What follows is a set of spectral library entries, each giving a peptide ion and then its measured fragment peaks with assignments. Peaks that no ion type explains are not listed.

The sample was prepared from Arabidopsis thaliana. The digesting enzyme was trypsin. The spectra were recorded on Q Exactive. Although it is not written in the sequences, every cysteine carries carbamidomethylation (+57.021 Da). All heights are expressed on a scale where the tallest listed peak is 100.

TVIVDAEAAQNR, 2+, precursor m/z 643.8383
101.071 8 immonium Q
112.087 4 immonium R-NH3
158.093 10 y1-NH3
173.129 100 a2
175.119 51 y1
185.165 20 int VI-CO
200.103 9 int AQ
201.123 84 b2
213.159 4 int VI
314.207 16 b3
488.258 8 y4
559.295 24 y5
688.335 11 y6
759.376 37 y7
857.379 4 y8-NH3
874.402 61 y8
973.466 44 y9
1086.549 20 y10
Probability correct: 99%

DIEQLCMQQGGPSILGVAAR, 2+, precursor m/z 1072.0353
175.119 51 y1
201.123 50 a2
228.133 3 int GVA
229.118 27 b2
240.098 32 int EQ-H2O
246.155 7 y2
258.109 31 int EQ
274.121 3 int LC
317.193 28 y3
358.160 20 b3
371.194 3 int IEQ
473.285 41 y5
486.219 30 b4
582.279 6 b5-NH3
586.370 38 y6
599.310 14 b5
883.547 26 y9
940.569 24 y10
997.581 100 y11
1108.622 18 y12-NH3
1125.641 60 y12
1236.660 13 y13-NH3
1253.700 37 y13
1384.731 40 y14
1527.726 7 y15-NH3
1544.770 60 y15
1657.851 20 y16
Probability correct: 99%